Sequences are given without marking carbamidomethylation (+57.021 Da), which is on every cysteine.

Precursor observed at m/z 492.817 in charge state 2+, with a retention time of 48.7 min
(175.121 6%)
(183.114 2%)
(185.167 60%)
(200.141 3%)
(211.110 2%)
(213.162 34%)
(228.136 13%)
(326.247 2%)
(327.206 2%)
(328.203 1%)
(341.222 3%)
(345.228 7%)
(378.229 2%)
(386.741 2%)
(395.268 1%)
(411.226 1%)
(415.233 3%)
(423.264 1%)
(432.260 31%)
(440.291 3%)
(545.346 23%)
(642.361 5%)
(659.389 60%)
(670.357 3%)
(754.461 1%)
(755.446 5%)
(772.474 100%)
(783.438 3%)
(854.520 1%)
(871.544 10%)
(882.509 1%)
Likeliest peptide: LVINISGLR (near certain)
Chemical formula: C44H81N13O12
Share of listed intensity explained: 96%
Bond coverage: 7 of 8
Protein: Potassium voltage-gated channel subfamily A member 6 (KCNA6, P17658)
Protein positions: 43-51
Organism: Homo sapiens
Labelled peaks:
* 175.121 = y1
* 345.228 = y3
* 432.260 = y4
* 545.346 = y5
* 659.389 = y6
* 772.474 = y7
* 386.741 = y7 2+
* 871.544 = y8
* 213.162 = b2
* 326.247 = b3
* 440.291 = b4
* 328.203 = y3-NH3
* 415.233 = y4-NH3
* 642.361 = y6-NH3
* 754.461 = y7-H2O
* 755.446 = y7-NH3
* 378.229 = y7-NH3 2+
* 854.520 = y8-NH3
* 423.264 = b4-NH3
* 185.167 = a2
* 200.141 = int(IN-CO)
* 228.136 = int(IN)
* 327.206 = int(VIN)
* 341.222 = int(INI)

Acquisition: The analysed material came from Homo sapiens. Protein digestion was performed with trypsin. Spectra were acquired by HCD fragmentation.